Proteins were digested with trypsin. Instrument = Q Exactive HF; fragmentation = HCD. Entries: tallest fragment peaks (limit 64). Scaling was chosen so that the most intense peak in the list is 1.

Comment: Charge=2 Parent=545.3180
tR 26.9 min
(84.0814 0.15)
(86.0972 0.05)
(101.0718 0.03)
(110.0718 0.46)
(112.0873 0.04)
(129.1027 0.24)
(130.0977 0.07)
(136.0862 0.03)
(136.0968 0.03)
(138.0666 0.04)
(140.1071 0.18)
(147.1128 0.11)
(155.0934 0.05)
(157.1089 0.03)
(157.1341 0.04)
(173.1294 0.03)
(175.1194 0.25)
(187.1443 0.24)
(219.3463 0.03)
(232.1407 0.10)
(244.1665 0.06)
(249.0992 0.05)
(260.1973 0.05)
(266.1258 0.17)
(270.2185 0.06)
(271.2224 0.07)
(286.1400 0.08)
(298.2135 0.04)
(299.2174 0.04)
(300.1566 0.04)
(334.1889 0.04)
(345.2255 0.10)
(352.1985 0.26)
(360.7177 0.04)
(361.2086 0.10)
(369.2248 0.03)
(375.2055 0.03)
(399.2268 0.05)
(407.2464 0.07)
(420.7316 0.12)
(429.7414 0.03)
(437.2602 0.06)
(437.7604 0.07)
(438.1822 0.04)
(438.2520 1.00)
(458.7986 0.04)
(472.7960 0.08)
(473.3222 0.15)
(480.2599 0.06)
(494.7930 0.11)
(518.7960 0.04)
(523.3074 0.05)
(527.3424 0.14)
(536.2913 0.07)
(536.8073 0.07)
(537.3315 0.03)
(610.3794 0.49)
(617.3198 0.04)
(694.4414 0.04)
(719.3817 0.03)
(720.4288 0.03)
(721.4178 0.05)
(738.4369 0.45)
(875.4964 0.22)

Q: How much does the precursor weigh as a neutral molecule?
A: Computed: 1088.621 Da. Method: (m/z − 1.00728) × 2.

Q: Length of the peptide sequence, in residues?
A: The peptide is 9 residues long.

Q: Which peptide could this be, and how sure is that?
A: TLHQHKLGR
P(correct): 99%

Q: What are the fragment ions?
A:
m/z 175.1194: y1
m/z 232.1407: y2
m/z 345.2255: y3
m/z 473.3222: y4
m/z 610.3794: y5
m/z 738.4369: y6
m/z 875.4964: y7
m/z 438.2520: y7++
m/z 494.7930: y8++
m/z 352.1985: b3
m/z 480.2599: b4
m/z 617.3198: b5
m/z 157.1089: y1-H2O
m/z 721.4178: y6-NH3
m/z 361.2086: y6-NH3++
m/z 429.7414: y7-NH3++
m/z 334.1889: b3-H2O
m/z 300.1566: b5-H2O++
m/z 187.1443: a2
m/z 536.8073: prec-NH3++
m/z 266.1258: internal-HQ
m/z 84.0814: Imm-K-NH3
m/z 86.0972: Imm-L/I
m/z 101.0718: Imm-Q
m/z 110.0718: Imm-H
m/z 112.0873: Imm-R-NH3

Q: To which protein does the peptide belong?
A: DNA damage-binding protein 2 (DDB2, Q92466), residues 72 to 80.

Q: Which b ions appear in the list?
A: b3, b4 and b5.

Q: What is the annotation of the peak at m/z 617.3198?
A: At m/z 617.3198: b5, corresponding to the first 5 residues (TLHQH), charge 1+.